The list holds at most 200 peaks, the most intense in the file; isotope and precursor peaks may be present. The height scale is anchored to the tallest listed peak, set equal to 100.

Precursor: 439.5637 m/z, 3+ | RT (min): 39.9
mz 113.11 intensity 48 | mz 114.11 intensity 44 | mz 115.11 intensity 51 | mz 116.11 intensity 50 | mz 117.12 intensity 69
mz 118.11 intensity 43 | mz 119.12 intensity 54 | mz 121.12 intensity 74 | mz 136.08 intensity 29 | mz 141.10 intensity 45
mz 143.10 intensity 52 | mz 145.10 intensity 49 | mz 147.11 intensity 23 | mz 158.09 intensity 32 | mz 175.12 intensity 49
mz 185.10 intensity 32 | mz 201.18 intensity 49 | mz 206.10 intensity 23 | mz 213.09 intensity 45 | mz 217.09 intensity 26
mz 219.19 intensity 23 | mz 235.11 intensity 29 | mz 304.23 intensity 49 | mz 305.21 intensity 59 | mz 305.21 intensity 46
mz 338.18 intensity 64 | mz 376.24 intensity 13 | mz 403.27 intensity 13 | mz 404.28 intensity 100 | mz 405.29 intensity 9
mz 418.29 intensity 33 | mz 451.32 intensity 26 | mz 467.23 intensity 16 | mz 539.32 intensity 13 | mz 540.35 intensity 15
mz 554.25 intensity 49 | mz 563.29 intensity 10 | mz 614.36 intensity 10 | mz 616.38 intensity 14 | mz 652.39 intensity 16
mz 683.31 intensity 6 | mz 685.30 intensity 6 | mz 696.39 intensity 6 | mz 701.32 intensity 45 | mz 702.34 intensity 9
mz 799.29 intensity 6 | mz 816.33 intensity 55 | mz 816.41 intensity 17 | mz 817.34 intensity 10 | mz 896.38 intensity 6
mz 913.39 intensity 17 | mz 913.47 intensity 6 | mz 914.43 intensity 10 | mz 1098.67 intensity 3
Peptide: [iTRAQ8plex]-VPDFSEYR [high]
PTMs: an iTRAQ 8-plex tag on the N-terminus; Chemical formula: C53[13C]7H89N14[15N]O18; Calculated mass: 1315.6715 Da; Order taken from the database: P2-D3
Peak labels: y(1) 175.12 | y(2) 338.18 | y(3) 467.23 | y(4) 554.25 | y(5) 701.32 | y(7) 913.39 | b(1) 404.28 | y(1)-NH3 158.09 | y(5)-H2O 683.31 | y(7)-NH3 896.38 | Y immonium 136.08 | cleaved tag 305.21 | reporter ion 113.11 | reporter ion 114.11 | reporter ion 115.11 | reporter ion 116.11 | reporter ion 117.12 | reporter ion 118.11 | reporter ion 119.12 | reporter ion 121.12

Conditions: Source organism: Homo sapiens. Sample details: strain: Calu-3; material: cells. Peptides were generated by digestion with trypsin. These spectra were measured on TripleTOF 5600.